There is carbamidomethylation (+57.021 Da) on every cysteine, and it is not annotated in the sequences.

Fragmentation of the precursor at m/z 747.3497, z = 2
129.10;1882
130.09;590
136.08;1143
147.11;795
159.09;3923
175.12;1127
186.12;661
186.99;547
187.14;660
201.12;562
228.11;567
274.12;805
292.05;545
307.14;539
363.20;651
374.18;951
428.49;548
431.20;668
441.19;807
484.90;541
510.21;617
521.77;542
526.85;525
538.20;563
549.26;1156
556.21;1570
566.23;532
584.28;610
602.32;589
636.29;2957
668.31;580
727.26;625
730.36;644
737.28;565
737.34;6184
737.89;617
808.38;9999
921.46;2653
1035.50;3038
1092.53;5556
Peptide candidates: {"AGSWGNLATSGESTR": "99%"}
Mods: none; Theoretical neutral mass: 1492.6906 Da; Precursor error: -3.9 ppm; Matched intensity: 70%; Protein match: Membrane-associated guanylate kinase, WW and PDZ domain-containing protein 3-like (LOC116295259, A0A6P8HTZ1); Location: 700-714
Peaks accounted for: y1 175.12, y3 363.20, y5 549.26, y6 636.29, y7 737.34, y8 808.38, y9 921.46, y10 1035.50, y11 1092.53, b5-H2O 441.19, b6-NH3 556.21, b7-H2O 668.31, internal-SW 274.12, imm(W) 159.09

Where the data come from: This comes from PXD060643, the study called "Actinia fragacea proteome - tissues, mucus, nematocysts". The sample analysed here came from Actinia fragacea. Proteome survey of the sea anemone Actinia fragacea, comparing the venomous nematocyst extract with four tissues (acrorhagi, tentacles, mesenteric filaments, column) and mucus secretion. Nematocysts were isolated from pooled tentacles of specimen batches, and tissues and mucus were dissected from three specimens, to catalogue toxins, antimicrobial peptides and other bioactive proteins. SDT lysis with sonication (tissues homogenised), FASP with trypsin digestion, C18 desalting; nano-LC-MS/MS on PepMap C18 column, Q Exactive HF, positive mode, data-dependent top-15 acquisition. Experimental condition: material: nematocysts; extract: SDT buffer protein extract, trypsin digest. The enzyme used for digestion was trypsin. Instrument | Q Exactive HF.